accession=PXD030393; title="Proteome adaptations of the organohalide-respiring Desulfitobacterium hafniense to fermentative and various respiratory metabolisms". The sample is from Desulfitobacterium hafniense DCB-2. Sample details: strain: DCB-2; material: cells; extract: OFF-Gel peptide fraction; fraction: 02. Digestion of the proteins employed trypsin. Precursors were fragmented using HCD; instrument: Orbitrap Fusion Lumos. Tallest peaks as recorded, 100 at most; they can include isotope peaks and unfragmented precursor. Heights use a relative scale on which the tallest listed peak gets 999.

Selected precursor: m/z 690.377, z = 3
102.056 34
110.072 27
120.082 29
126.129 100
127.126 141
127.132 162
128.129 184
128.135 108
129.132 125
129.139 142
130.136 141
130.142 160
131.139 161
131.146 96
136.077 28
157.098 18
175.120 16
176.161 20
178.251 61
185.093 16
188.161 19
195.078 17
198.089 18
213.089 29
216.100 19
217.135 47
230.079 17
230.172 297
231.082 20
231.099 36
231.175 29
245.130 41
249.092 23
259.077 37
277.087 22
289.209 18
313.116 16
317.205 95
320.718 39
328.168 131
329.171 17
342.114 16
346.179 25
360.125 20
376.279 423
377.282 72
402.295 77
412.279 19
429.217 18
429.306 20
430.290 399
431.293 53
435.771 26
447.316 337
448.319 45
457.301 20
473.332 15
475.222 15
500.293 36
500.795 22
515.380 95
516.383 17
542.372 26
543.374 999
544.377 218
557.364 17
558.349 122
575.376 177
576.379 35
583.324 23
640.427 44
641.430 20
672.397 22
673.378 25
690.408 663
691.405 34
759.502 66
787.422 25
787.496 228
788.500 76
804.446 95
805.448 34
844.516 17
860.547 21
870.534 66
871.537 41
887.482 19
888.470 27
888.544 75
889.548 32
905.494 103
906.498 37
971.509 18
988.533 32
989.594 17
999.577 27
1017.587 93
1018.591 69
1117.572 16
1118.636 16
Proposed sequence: (tmt)-SLLPFTEM(ox)TNDQAK(tmt)
Conf.: secure, 99%
Other candidates: none
Formula: C85[13C]8H151N19[15N]2O29S | Bonds covered: 12 of 13 | Protein: Methyl-accepting chemotaxis sensory transducer (Dhaf_1122, B8FZV8) | Taxon: Desulfitobacterium hafniense
Fragment assignments:
102.056  imm(E)
120.082  imm(F)
126.129  tag reporter
127.126  tag reporter
127.132  tag reporter
128.129  tag reporter
128.135  tag reporter
129.132  tag reporter
129.139  tag reporter
130.136  tag reporter
130.142  tag reporter
131.139  tag reporter
131.146  tag reporter
198.089  internal-TN-H2O
213.089  internal-TE-H2O
216.100  internal-TN
217.135  internal-PF-CO
230.079  internal-ND
230.172  cleaved tag
231.082  internal-M(ox)T-H2O
231.099  internal-TE
231.175  cleaved tag iso1
245.130  internal-PF
249.092  internal-M(ox)T
259.077  internal-EM(ox)-H2O
277.087  internal-EM(ox)
289.209  a1
317.205  b1
328.168  internal-PFT-H2O
329.171  internal-PFT-H2O iso1
346.179  internal-PFT
376.279  y1
377.282  y1 iso1
402.295  a2
412.279  b2-H2O
429.306  y2-H2O
430.290  b2
431.293  b2 iso1
447.316  y2
448.319  y2 iso1
475.222  internal-PFTE
515.380  a3
516.383  a3 iso1
543.374  b3
544.377  b3 iso1
557.364  y3-H2O
558.349  y3-NH3
575.376  y3
576.379  y3 iso1
640.427  b4
641.430  b4 iso1
672.397  y4-H2O
673.378  y4-NH3
759.502  a5
787.422  y5-NH3
787.496  b5
788.500  b5 iso1
804.446  y5
805.448  y5 iso1
860.547  a6
870.534  b6-H2O
871.537  b6-H2O iso1
887.482  y6-H2O
888.470  y6-NH3
888.544  b6
889.548  b6 iso1
905.494  y6
906.498  y6 iso1
988.533  y7-CH4SO
989.594  a7
999.577  b7-H2O
1017.587  b7
1018.591  b7 iso1
1117.572  y8-CH4SO